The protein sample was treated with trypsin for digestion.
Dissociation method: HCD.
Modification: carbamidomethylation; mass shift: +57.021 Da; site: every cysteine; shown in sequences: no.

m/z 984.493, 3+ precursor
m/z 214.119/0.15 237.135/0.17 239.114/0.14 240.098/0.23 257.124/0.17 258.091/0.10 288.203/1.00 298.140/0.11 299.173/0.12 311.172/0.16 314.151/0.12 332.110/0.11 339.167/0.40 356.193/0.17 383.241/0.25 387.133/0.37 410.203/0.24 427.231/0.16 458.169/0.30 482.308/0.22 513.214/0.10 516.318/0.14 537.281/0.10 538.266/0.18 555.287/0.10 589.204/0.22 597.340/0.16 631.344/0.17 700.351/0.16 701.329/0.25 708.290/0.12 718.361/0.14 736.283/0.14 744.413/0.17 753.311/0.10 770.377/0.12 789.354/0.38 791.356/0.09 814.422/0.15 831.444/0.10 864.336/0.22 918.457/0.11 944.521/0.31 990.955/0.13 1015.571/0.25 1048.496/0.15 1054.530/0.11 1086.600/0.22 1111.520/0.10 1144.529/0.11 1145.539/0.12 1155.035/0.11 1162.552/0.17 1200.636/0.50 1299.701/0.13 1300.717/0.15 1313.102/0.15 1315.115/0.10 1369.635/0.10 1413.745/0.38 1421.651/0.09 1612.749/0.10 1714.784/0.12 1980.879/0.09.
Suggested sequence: QQVAQYLSDEYNVNVNAASLFDVHVK (0.99)
Mods: none; Monoisotopic mass: 2950.4461 Da; Intensity explained: 55%; Cleavages seen: 18 of 25
Ions assigned: int. NV at 214.12 | int. VH at 237.14 | b2-H2O at 239.11 | b2-NH3 at 240.10 | b2 at 257.12 | y5(2+) at 299.17 | int. SDE at 332.11 | b3-NH3 at 339.17 | b3 at 356.19 | y3 at 383.24 | b4-NH3 at 410.20 | b4 at 427.23 | y4 at 482.31 | b5-H2O at 537.28 | b5-NH3 at 538.27 | b5 at 555.29 | y5 at 597.34 | b6-H2O at 700.35 | b6-NH3 at 701.33 | b6 at 718.36 | y6 at 744.41 | b7-NH3 at 814.42 | b7 at 831.44 | b8 at 918.46 | y8 at 944.52 | y9 at 1015.57 | y10 at 1086.60 | b10-H2O at 1144.53 | b10-H2O isotope at 1145.54 | b10 at 1162.55 | y11 at 1200.64 | y12 at 1299.70 | y13 at 1413.75 | b12-H2O at 1421.65
Apparently also in the isolation window: CPEAMFQPSFLGMESAGIHETSYNSIMKCDIDIR/4 at m/z 984.44, with b2 at 258.09 | y2 at 288.20 | b3 at 387.13 | b4 at 458.17 | y4 at 516.32 | y5 at 631.34 | b6 at 736.28 | b7 at 864.34